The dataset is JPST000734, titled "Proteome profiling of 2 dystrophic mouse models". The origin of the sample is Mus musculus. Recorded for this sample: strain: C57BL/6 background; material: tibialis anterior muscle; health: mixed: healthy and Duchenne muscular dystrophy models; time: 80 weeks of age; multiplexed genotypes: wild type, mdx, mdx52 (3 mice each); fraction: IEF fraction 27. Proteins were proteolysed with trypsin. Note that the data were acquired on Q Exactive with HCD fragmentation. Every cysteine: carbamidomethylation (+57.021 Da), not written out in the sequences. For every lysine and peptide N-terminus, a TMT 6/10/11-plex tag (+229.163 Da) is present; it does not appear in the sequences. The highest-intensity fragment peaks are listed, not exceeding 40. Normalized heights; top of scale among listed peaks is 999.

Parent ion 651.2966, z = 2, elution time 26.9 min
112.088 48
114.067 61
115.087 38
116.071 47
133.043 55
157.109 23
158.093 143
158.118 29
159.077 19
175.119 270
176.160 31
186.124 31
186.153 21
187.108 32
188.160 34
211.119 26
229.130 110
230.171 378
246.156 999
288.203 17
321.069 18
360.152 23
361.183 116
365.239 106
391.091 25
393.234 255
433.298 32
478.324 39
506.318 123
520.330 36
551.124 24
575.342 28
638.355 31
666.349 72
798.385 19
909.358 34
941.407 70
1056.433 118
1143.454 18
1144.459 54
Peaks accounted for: 175.119: y1, 246.156: y2, 361.183: y3, 909.358: y7, 393.234: b1, 506.318: b2, 666.349: b3, 941.407: b5, 1056.433: b6, 157.109: y1-H2O, 158.093: y1-NH3, 229.130: y2-NH3, 365.239: a1, 478.324: a2, 638.355: a3, 321.069: int. CC, 391.091: int. CDD, 551.124: int. CCDD, 112.088: imm(R-NH3), 133.043: imm(C(cam)), 230.171: cleaved tag
Candidates:
- YLCCDDAR | confident
Molecular formula: C50[13C]4H85N14[15N]O18S2
Precursor error: +3.3 ppm
Intensity explained: 84%
Bond coverage: 6 of 7
Measured neutral mass: 1300.579 Da